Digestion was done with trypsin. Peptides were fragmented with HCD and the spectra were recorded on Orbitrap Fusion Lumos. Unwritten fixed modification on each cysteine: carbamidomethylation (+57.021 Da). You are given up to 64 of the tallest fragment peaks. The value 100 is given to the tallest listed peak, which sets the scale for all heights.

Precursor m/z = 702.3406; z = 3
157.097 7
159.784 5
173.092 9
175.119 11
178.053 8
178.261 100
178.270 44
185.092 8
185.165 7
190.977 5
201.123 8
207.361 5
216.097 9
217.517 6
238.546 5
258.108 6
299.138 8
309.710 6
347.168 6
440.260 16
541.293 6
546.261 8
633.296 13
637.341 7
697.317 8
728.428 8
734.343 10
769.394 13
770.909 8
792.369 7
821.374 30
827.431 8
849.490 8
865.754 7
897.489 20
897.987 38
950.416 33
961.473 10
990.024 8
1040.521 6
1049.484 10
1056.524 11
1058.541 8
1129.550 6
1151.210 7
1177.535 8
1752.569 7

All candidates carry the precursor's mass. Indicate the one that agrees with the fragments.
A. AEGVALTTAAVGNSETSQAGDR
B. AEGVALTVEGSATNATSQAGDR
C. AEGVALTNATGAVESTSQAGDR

C, which is AEGVALTNATGAVESTSQAGDR.

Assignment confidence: 0.99
Assigned peaks:
a2 173.092
y1 175.119
b3 258.108
y3 347.168
b6 541.293
y5 546.261
y6 633.296
y7 734.343
y8 821.374
b9 827.431
y9 950.416
y10 1049.484
b12 1056.524
y12 1177.535